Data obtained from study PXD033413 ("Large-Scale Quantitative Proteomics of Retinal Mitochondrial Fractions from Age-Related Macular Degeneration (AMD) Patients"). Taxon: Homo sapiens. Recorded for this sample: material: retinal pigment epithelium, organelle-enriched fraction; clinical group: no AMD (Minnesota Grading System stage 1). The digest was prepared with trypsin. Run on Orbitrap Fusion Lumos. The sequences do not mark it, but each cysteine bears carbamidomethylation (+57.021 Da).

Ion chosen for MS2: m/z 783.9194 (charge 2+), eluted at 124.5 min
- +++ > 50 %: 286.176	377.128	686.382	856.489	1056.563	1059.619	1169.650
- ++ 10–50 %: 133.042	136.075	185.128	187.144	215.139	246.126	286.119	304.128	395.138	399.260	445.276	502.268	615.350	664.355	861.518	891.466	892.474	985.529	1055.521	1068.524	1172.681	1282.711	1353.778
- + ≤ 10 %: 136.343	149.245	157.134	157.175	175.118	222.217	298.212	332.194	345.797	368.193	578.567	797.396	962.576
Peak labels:
332.194 y3 +GQK
445.276 y4 +I
861.518 y8
1059.619 y10 +PT
395.138 b3 +FSC
377.128 b3-H2O
502.268 int(PTFGV)
615.350 int(PTFGVI)
133.042 imm C(cam)
Peptide call: FSCLPTFGVIIGQK - strong, 90%
Calculated mass: 1565.8276 Da | Mass error: -2.1 ppm | Bond coverage: 5 of 13 | Taxon: Homo sapiens